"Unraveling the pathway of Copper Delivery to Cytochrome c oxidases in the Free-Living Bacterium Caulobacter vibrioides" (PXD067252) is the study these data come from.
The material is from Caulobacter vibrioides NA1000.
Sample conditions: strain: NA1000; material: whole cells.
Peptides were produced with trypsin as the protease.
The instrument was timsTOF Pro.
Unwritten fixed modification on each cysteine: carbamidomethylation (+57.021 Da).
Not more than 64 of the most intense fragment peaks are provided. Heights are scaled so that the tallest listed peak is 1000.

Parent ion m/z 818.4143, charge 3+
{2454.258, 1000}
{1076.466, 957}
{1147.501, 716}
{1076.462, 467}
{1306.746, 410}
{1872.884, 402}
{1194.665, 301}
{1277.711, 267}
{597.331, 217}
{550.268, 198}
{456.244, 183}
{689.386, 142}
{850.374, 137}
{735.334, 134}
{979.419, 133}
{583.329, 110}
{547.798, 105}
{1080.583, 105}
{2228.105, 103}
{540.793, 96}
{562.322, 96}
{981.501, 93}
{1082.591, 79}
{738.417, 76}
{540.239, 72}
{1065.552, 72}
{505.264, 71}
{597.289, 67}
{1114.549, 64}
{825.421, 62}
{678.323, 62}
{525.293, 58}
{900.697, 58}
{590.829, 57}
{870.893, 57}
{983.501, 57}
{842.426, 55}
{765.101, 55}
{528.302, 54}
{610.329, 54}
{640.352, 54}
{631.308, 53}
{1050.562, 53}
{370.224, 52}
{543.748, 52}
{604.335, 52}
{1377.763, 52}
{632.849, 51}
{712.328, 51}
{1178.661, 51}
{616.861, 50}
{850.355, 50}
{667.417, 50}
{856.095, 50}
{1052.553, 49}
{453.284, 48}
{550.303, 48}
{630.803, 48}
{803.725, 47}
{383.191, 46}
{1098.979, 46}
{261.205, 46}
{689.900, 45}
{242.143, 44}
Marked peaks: 383.191 is int PGDL | 540.793 is b12^2+ | 550.268 is y4 | 597.289 is int PGDLVD | 597.331 is b13^2+ | 630.803 is y12^2+ | 631.308 is y12^2+ 13C | 678.323 is y6 | 689.386 is b15^2+ | 735.334 is y7 | 738.417 is b8 | 850.374 is y8 | 979.419 is y9 | 981.501 is b11 | 1076.462 is y10 | 1080.583 is b12 | 1147.501 is y11 | 1306.746 is b14 | 1377.763 is b15
Best hit: GAKPGDLVDAGVLIAPEDGGAPYDR
Assignment confidence: 90%
Elemental formula: C107H169N29O37 | Calculated monoisotopic mass: 2452.2234 Da | Mass error: -1.0 ppm | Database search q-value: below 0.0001 | Organism: Caulobacter vibrioides | Measured neutral mass: 2452.221 Da